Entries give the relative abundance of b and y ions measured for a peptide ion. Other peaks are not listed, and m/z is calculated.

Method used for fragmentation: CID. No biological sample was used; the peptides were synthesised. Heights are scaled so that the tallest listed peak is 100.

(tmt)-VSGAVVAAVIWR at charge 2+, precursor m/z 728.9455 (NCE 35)
MZ 329.239 INT 30.0 b1
MZ 358.216 INT 3.0 y6 2+
MZ 361.198 INT 3.0 y2
MZ 407.750 INT 5.0 y7 2+
MZ 416.271 INT 17.0 b2
MZ 457.285 INT 10.0 y8 2+
MZ 473.292 INT 14.0 b3
MZ 474.282 INT 8.0 y3
MZ 492.803 INT 6.0 y9 2+
MZ 544.329 INT 35.0 b4
MZ 573.351 INT 11.0 y4
MZ 643.398 INT 50.0 b5
MZ 644.388 INT 28.0 y5
MZ 742.466 INT 25.0 b6
MZ 813.503 INT 20.0 b7
MZ 814.493 INT 36.0 y7
MZ 884.540 INT 44.0 b8
MZ 913.562 INT 22.0 y8
MZ 983.609 INT 39.0 b9
MZ 984.599 INT 24.0 y9
MZ 1041.620 INT 29.0 y10
MZ 1096.693 INT 24.0 b10
MZ 1128.652 INT 100.0 y11
MZ 1282.772 INT 10.0 b11

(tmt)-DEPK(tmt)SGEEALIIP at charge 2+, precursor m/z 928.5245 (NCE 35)
MZ 474.240 INT 1.0 b2
MZ 601.327 INT 1.0 b7 2+
MZ 665.848 INT 3.0 b8 2+
MZ 701.367 INT 8.0 b9 2+
MZ 757.909 INT 24.0 b10 2+
MZ 814.451 INT 91.0 b11 2+
MZ 870.993 INT 100.0 b12 2+

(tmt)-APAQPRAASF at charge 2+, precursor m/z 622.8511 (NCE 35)
MZ 253.118 INT 2.0 y2
MZ 301.207 INT 38.0 b1
MZ 395.193 INT 1.0 y4
MZ 398.260 INT 1.0 b2
MZ 425.758 INT 16.0 b6 2+
MZ 461.277 INT 2.0 b7 2+
MZ 469.297 INT 6.0 b3
MZ 472.751 INT 3.0 y9 2+
MZ 496.796 INT 8.0 b8 2+
MZ 540.312 INT 9.0 b9 2+
MZ 551.294 INT 1.0 y5
MZ 597.356 INT 38.0 b4
MZ 648.346 INT 14.0 y6
MZ 776.405 INT 2.0 y7
MZ 847.442 INT 3.0 y8
MZ 944.495 INT 100.0 y9

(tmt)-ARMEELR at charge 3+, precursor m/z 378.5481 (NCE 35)
MZ 175.119 INT 12.0 y1
MZ 229.158 INT 10.0 b2 2+
MZ 273.648 INT 1.0 y4 2+
MZ 288.203 INT 51.0 y2
MZ 294.678 INT 2.0 b3 2+
MZ 301.207 INT 6.0 b1
MZ 339.168 INT 3.0 y5 2+
MZ 359.199 INT 30.0 b4 2+
MZ 417.246 INT 14.0 y3
MZ 423.721 INT 100.0 b5 2+
MZ 457.308 INT 3.0 b2
MZ 480.263 INT 21.0 b6 2+
MZ 546.288 INT 8.0 y4
MZ 677.329 INT 4.0 y5

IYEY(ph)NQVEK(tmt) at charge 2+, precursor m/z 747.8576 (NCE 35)
MZ 277.155 INT 6.0 b2
MZ 376.276 INT 49.0 y1
MZ 406.197 INT 3.0 b3
MZ 505.318 INT 100.0 y2
MZ 545.263 INT 4.0 y6 2+
MZ 604.387 INT 53.0 y3
MZ 609.784 INT 23.0 y7 2+
MZ 649.227 INT 21.0 b4
MZ 691.316 INT 20.0 y8 2+
MZ 732.445 INT 23.0 y4
MZ 763.270 INT 9.0 b5
MZ 846.488 INT 26.0 y5
MZ 891.328 INT 19.0 b6
MZ 990.397 INT 28.0 b7
MZ 1089.518 INT 16.0 y6
MZ 1119.439 INT 17.0 b8
MZ 1218.561 INT 6.0 y7

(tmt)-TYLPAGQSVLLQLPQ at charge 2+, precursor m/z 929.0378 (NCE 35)
MZ 357.213 INT 25.7 y3
MZ 485.272 INT 8.6 y4
MZ 494.281 INT 8.6 b2
MZ 598.356 INT 11.4 y5
MZ 607.365 INT 42.9 b3
MZ 711.440 INT 14.3 y6
MZ 775.455 INT 14.3 b5
MZ 810.508 INT 5.7 y7
MZ 832.477 INT 2.9 b6
MZ 897.540 INT 40.0 y8
MZ 960.535 INT 11.4 b7
MZ 1047.567 INT 2.9 b8
MZ 1082.620 INT 5.7 y10
MZ 1146.636 INT 34.3 b9
MZ 1250.710 INT 25.7 y12
MZ 1259.720 INT 20.0 b10
MZ 1363.794 INT 5.7 y13
MZ 1372.804 INT 25.7 b11
MZ 1500.862 INT 34.3 b12
MZ 1613.946 INT 100.0 b13

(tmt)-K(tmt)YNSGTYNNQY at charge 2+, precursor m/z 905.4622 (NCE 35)
MZ 424.183 INT 1.0 y3
MZ 504.798 INT 3.0 b5 2+
MZ 538.226 INT 2.0 y4
MZ 555.321 INT 5.0 b6 2+
MZ 587.428 INT 10.0 b1
MZ 636.853 INT 16.0 b7 2+
MZ 693.875 INT 21.0 b8 2+
MZ 701.289 INT 3.0 y5
MZ 750.491 INT 41.0 b2
MZ 802.337 INT 1.0 y6
MZ 814.925 INT 100.0 b10 2+
MZ 859.358 INT 7.0 y7
MZ 864.534 INT 16.0 b3
MZ 946.390 INT 2.0 y8
MZ 951.566 INT 6.0 b4
MZ 1008.588 INT 5.0 b5
MZ 1060.433 INT 2.0 y9
MZ 1109.635 INT 10.0 b6
MZ 1223.496 INT 2.0 y10
MZ 1272.699 INT 11.0 b7
MZ 1386.742 INT 8.0 b8
MZ 1500.785 INT 6.0 b9

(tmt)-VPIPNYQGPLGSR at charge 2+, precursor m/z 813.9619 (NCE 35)
MZ 329.239 INT 32.0 b1
MZ 426.291 INT 3.0 b2
MZ 529.309 INT 1.0 y5
MZ 539.375 INT 11.0 b3
MZ 544.778 INT 8.0 y10 2+
MZ 586.331 INT 4.0 y6
MZ 601.320 INT 1.0 y11 2+
MZ 649.846 INT 1.0 y12 2+
MZ 714.389 INT 2.0 y7
MZ 750.471 INT 2.0 b5
MZ 877.453 INT 3.0 y8
MZ 913.534 INT 1.0 b6
MZ 991.496 INT 1.0 y9
MZ 1041.593 INT 3.0 b7
MZ 1088.548 INT 27.0 y10
MZ 1098.615 INT 2.0 b8
MZ 1201.632 INT 1.0 y11
MZ 1298.685 INT 100.0 y12
MZ 1452.805 INT 1.0 b12

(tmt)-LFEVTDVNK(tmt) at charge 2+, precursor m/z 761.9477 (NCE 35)
MZ 343.254 INT 28.0 b1
MZ 376.276 INT 16.0 y1
MZ 490.323 INT 43.0 b2
MZ 589.387 INT 100.0 y3
MZ 590.824 INT 26.0 y8 2+
MZ 619.365 INT 51.0 b3
MZ 704.414 INT 18.0 y4
MZ 718.434 INT 34.0 b4
MZ 805.462 INT 41.0 y5
MZ 819.481 INT 12.0 b5
MZ 904.530 INT 34.0 y6
MZ 934.508 INT 83.0 b6
MZ 1033.577 INT 39.0 b7
MZ 1147.620 INT 9.0 b8
MZ 1180.641 INT 40.0 y8

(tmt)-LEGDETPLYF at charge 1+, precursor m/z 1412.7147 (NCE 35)
MZ 472.297 INT 11.0 b2
MZ 529.318 INT 4.0 b3
MZ 539.286 INT 2.0 y4
MZ 644.345 INT 70.0 b4
MZ 773.388 INT 50.0 b5
MZ 874.436 INT 100.0 b6
MZ 971.488 INT 5.0 b7
MZ 1070.468 INT 1.0 y9
MZ 1084.572 INT 60.0 b8
MZ 1247.636 INT 99.0 b9

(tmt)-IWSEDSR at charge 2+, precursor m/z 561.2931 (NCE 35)
MZ 175.119 INT 2.0 y1
MZ 262.151 INT 70.0 y2
MZ 343.254 INT 6.0 b1
MZ 377.178 INT 3.0 y3
MZ 529.334 INT 4.0 b2
MZ 593.253 INT 1.0 y5
MZ 616.366 INT 2.0 b3
MZ 745.408 INT 7.0 b4
MZ 779.332 INT 7.0 y6
MZ 860.435 INT 100.0 b5
MZ 947.467 INT 2.0 b6

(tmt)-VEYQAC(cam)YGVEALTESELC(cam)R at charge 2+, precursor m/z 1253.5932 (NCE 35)
MZ 448.234 INT 18.3 y3
MZ 458.281 INT 56.7 b2
MZ 577.276 INT 8.3 y4
MZ 621.345 INT 43.3 b3
MZ 653.819 INT 3.3 y11 2+
MZ 664.308 INT 61.7 y5
MZ 682.330 INT 1.7 y12 2+
MZ 749.403 INT 95.0 b4
MZ 793.351 INT 26.7 y6
MZ 820.440 INT 63.3 b5
MZ 894.399 INT 58.3 y7
MZ 943.425 INT 1.7 y16 2+
MZ 980.471 INT 68.3 b6
MZ 1007.483 INT 40.0 y8
MZ 1024.956 INT 3.3 y17 2+
MZ 1078.520 INT 100.0 y9
MZ 1089.478 INT 15.0 y18 2+
MZ 1143.534 INT 61.7 b7
MZ 1200.556 INT 60.0 b8
MZ 1207.562 INT 76.7 y10
MZ 1299.624 INT 65.0 b9
MZ 1306.631 INT 21.7 y11
MZ 1363.652 INT 93.3 y12
MZ 1428.667 INT 65.0 b10
MZ 1499.704 INT 45.0 b11
MZ 1526.716 INT 50.0 y13
MZ 1612.788 INT 31.7 b12
MZ 1686.746 INT 56.7 y14
MZ 1713.836 INT 10.0 b13
MZ 1757.783 INT 55.0 y15
MZ 1842.878 INT 15.0 b14
MZ 1885.842 INT 16.7 y16
MZ 1929.910 INT 1.7 b15

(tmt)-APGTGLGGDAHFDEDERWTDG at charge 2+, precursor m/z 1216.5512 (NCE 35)
MZ 556.329 INT 2.0 b4
MZ 613.351 INT 2.0 b5
MZ 634.294 INT 5.0 y5
MZ 635.255 INT 2.0 y10 2+
MZ 655.838 INT 1.0 b12 2+
MZ 713.352 INT 1.0 b13 2+
MZ 726.435 INT 5.0 b6
MZ 763.337 INT 30.0 y6
MZ 783.456 INT 4.0 b7
MZ 835.386 INT 1.0 b15 2+
MZ 840.478 INT 1.0 b8
MZ 878.364 INT 5.0 y7
MZ 938.890 INT 2.0 y17 2+
MZ 955.505 INT 44.0 b9
MZ 977.958 INT 4.0 b17 2+
MZ 989.414 INT 5.0 y18 2+
MZ 1007.406 INT 20.0 y8
MZ 1017.925 INT 1.0 y19 2+
MZ 1026.542 INT 7.0 b10
MZ 1066.451 INT 30.0 y20 2+
MZ 1070.998 INT 2.0 b18 2+
MZ 1121.522 INT 3.0 b19 2+
MZ 1122.433 INT 5.0 y9
MZ 1163.601 INT 5.0 b11
MZ 1179.035 INT 100.0 b20 2+
MZ 1269.502 INT 5.0 y10
MZ 1310.669 INT 3.0 b12
MZ 1406.561 INT 5.0 y11
MZ 1425.696 INT 19.0 b13
MZ 1477.598 INT 34.0 y12
MZ 1554.739 INT 3.0 b14
MZ 1649.646 INT 1.0 y14
MZ 1669.766 INT 21.0 b15
MZ 1706.668 INT 3.0 y15
MZ 1798.808 INT 2.0 b16
MZ 1876.773 INT 1.0 y17